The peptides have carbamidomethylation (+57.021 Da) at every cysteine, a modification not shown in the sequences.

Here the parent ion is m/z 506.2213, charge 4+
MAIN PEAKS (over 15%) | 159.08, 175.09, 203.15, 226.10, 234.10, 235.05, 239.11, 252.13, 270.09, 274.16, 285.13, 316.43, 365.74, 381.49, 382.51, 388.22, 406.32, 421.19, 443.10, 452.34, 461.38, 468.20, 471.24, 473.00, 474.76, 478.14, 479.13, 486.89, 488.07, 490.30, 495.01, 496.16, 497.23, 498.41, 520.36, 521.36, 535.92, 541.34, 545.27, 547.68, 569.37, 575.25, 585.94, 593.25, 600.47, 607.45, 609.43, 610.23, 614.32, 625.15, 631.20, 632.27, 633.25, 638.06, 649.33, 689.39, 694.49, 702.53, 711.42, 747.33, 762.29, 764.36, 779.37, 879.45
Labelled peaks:
a2 175.09
b2 203.15
y2 270.09
y3-H2O 388.22
y3 406.32
y4 521.36
y5 649.33
y6-NH3 747.33
y6 764.36
y12++ 779.37
y7 879.45
Likeliest peptide: MADFHK[+8.0142]EEM[+15.9949]DDQDK[+8.0142]DK[+8.0142], 75% or M[+15.9949]ADFHK[+8.0142]EEMDDQDK[+8.0142]DK[+8.0142], 25%
Same sequence; the site is what is uncertain.
Source protein: Thyroid hormone receptor-associated protein 3 (THRAP3, Q9Y2W1) | Protein positions: 422-437 | Measured neutral mass: 2020.856 Da

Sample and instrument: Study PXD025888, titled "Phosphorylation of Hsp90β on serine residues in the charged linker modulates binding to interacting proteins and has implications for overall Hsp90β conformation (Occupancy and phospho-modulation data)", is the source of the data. The sample originates from Homo sapiens. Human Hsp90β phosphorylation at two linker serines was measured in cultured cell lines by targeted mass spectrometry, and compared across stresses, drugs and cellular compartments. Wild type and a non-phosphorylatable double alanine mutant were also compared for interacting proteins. The data come from Orbitrap Fusion. Fragment m/z values are accurate only to about 0.5.